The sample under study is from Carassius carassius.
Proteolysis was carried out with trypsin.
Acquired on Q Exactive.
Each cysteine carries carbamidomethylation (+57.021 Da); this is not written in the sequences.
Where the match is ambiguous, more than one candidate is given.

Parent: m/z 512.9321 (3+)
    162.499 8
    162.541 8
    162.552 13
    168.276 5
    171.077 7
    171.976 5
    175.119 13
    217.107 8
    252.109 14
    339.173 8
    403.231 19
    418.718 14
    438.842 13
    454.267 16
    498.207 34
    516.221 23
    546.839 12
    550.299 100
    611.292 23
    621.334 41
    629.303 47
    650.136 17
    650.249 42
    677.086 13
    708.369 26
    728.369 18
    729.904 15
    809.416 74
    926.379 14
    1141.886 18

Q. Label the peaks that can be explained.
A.
  175.119 y1 +R
  403.231 y3 +LD
  550.299 y4 +F
  621.334 y5 +A
  708.369 y6 +S
  809.416 y7 +T
  252.109 b2 +NH
  516.221 b4 +YT
  629.303 b5 +I
  728.369 b6 +V
  498.207 b4-H2O
  611.292 b5-H2O

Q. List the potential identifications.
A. NHYTIVTSAFLDR (prob. 99%)

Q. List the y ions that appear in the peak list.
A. y1, y3, y4, y5, y6 and y7.

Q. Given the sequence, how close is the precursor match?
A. The calculated m/z comes out at 512.9317, for an error of +0.8 ppm.

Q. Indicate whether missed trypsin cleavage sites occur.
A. The peptide contains none.